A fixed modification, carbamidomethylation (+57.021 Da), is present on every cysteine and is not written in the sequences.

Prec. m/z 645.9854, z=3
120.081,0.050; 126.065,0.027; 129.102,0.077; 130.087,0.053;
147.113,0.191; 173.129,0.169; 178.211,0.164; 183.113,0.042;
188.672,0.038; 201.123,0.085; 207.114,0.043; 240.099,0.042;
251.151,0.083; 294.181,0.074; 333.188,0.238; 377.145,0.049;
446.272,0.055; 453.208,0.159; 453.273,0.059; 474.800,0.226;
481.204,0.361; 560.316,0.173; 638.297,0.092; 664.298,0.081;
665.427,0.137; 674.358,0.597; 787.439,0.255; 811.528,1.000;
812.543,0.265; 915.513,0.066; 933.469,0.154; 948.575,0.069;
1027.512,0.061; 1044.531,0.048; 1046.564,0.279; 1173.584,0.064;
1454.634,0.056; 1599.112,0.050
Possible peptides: {"VTSFNDVEEQLNNLSAR": 0.99}
Monoisotopic mass: 1934.9334 Da
Matched intensity: 34%
Bonds covered: 9 of 16
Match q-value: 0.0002
Protein: Centromere-associated protein E-like isoform X1 (LOC113507252, A0A7E5X0I2)
Location: 1169-1185
Protein's organism: Trichoplusia ni
Measured neutral mass: 1934.934 Da
Ions assigned:
ion	m/z
y6	674.358
y7	787.439
y3	333.188
y5	560.316
a2	173.129
b2	201.123
b6	664.298
y10	1173.584
y9-NH3	1027.512
y4	446.272
F immonium	120.081
int(FND)	377.145
y9	1044.531
b2-H2O	183.113

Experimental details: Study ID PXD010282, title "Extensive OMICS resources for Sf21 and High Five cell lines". Species listed for the study: Spodoptera frugiperda and Trichoplusia ni. Recorded for this sample: strain: High Five; material: cells; extract: tryptic peptides, high pH reversed-phase prefractionated; method: MaxQuant Andromeda peak list, HCD FTMS. The peptides result from digestion with trypsin. The software merged each recognised isotope cluster into one peak at charge 1.